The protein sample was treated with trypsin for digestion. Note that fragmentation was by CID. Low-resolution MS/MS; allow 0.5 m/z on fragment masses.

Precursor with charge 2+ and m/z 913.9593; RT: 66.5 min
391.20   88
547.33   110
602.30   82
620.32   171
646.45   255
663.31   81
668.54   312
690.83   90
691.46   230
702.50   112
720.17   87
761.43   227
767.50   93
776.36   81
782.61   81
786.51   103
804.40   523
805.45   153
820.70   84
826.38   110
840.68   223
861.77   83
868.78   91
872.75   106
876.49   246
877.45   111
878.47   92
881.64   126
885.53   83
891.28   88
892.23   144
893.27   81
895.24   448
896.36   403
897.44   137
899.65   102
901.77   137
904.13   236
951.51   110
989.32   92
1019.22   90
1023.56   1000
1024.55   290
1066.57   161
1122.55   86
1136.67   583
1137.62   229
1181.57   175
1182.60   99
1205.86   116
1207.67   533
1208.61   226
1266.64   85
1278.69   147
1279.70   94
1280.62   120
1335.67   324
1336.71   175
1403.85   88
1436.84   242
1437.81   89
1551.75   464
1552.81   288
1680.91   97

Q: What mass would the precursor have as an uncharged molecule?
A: A neutral mass of 1825.904 Da follows from (m/z − 1.00728) × 2.

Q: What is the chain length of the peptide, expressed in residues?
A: Residue count: 17.

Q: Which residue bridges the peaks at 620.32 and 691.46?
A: The two peaks differ by 71.14; this matches alanine (A), residue mass 71.04.

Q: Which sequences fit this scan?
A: FKDTGAAIFDDVSAIEK - very high

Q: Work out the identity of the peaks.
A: 391.20 b3, 547.33 y5, 602.30 b6-H2O, 620.32 b6, 646.45 y6, 663.31 a7, 668.54 y13++, 691.46 b7, 761.43 y7, 786.51 b8-H2O, 804.40 b8, 805.45 b8 isotope, 840.68 y16++, 876.49 y8, 877.45 y8 isotope, 951.51 b9, 1023.56 y9, 1024.55 y9 isotope, 1066.57 b10, 1136.67 y10, 1137.62 y10 isotope, 1181.57 b11, 1182.60 b11 isotope, 1207.67 y11, 1208.61 y11 isotope, 1278.69 y12, 1279.70 y12 isotope, 1280.62 b12, 1335.67 y13, 1336.71 y13 isotope, 1436.84 y14, 1437.81 y14 isotope, 1551.75 y15, 1552.81 y15 isotope, 1680.91 b16

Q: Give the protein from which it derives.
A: Peptide/nickel transport system substrate-binding protein (SAMN02745229_00618, A0A1M5TTC9, Butyrivibrio fibrisolvens), residues 126 to 142.

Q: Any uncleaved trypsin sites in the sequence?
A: 1: after K2.

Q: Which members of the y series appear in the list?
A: y5, y6, y7, y8, y9, y10, y11, y12, y13, y14, y15 and y16.